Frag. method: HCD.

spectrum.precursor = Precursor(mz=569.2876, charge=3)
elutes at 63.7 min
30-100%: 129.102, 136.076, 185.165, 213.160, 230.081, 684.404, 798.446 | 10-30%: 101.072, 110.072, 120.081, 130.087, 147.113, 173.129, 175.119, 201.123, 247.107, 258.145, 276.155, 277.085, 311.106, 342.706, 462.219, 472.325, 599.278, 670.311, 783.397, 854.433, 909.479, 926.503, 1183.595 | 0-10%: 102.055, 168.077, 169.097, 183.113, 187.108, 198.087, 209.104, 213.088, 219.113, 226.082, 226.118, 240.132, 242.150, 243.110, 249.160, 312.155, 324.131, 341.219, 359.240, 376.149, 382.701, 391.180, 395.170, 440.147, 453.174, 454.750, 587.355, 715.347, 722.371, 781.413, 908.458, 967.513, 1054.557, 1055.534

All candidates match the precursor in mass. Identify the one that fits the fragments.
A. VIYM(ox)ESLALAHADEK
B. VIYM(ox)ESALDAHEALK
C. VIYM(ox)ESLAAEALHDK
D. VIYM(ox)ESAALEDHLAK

Selected: A, VIYM(ox)ESLALAHADEK. b and y ions matched in the spectrum: 12 for A, 6 for B, 7 for C and 5 for D.

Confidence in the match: firm
Peak labels: 102.055 E immonium, 110.072 H immonium, 129.102 y1-H2O+, 130.087 y1-NH3+, 136.076 Y immonium, 147.113 y1+, 185.165 a2+, 213.160 b2+, 258.145 y2-H2O+, 276.155 y2+, 324.131 int(HAD), 391.180 y3+, 395.170 int(AHAD), 440.147 int(YM(ox)E), 453.174 int(HADE), 462.219 y4+, 599.278 y5+, 670.311 y6+, 783.397 y7+, 854.433 y8+, 967.513 y9+, 1054.557 y10+, 1183.595 y11+